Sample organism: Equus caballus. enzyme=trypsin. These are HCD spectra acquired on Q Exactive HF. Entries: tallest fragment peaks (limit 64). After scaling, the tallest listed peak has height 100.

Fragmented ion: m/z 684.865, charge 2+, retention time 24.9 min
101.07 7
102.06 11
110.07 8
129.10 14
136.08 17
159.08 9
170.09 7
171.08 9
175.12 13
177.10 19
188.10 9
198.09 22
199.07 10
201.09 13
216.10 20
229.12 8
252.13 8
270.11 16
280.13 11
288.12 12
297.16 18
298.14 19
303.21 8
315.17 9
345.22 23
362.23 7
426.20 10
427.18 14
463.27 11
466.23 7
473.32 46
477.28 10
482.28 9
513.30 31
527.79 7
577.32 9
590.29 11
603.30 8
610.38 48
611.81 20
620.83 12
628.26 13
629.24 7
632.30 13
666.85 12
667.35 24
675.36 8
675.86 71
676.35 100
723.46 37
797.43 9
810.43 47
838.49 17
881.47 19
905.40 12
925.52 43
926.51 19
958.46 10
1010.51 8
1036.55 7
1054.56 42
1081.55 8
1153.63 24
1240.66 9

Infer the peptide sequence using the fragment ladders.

With m/z 684.865 and charge 2+, the precursor has a neutral mass of 1367.715 Da.

For the y series, read from the C-terminus and start from water plus a proton (19.018):
y2 303.21: +284.19 = a gap that fits K + R (order open)
y4 473.32: +170.11 = a gap that fits A + V, or G + L/I (order open)
y5 610.38: +137.06 = H
y6 723.46: +113.08 = L/I
y7 838.49: +115.03 = D
y8 925.52: +87.03 = S
y9 1054.56: +129.04 = E
y10 1153.63: +99.07 = V
y11 1240.66: +87.03 = S
Step from the last y ion to MH+: 128.06 = Q

For the b series, read from the N-terminus and start from a proton (1.007):
b2 216.10: +215.09 = a gap that fits N + T, or Q + S (order open)
b3 315.17: +99.07 = V

Partial sequence: QSVESDLH{170.11}{284.19}. Mass does not tell L from I, so L stands for either.

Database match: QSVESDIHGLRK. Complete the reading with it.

GL accounts for the 170.11 gap (calc. 170.106).
RK accounts for the 284.19 gap (calc. 284.196).
Peptide mass: 1367.716 Da (calculated).

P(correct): 99%
Peak assignments: [(303.21, "y2"), (473.32, "y4"), (610.38, "y5"), (723.46, "y6"), (362.23, "y6^2+"), (838.49, "y7"), (925.52, "y8"), (463.27, "y8^2+"), (1054.56, "y9"), (527.79, "y9^2+"), (1153.63, "y10"), (577.32, "y10^2+"), (1240.66, "y11"), (620.83, "y11^2+"), (216.10, "b2"), (315.17, "b3"), (611.81, "b11^2+"), (129.10, "y1-H2O"), (1036.55, "y9-H2O"), (198.09, "b2-H2O"), (199.07, "b2-NH3"), (297.16, "b3-H2O"), (298.14, "b3-NH3"), (426.20, "b4-H2O"), (427.18, "b4-NH3"), (628.26, "b6-H2O"), (629.24, "b6-NH3"), (603.30, "b11-NH3^2+"), (101.07, "a1"), (188.10, "a2"), (675.86, "prec-H2O^2+"), (676.35, "prec-NH3^2+"), (229.12, "internal VE"), (102.06, "imm. E"), (110.07, "imm. H")]
Another precursor seems to contribute: ASEAEAPAEPAPTK [z=2] - b2 159.08, b3 288.12, y3 345.22, y5 513.30, y8 810.43, y9 881.47, y10 1010.51, y11 1081.55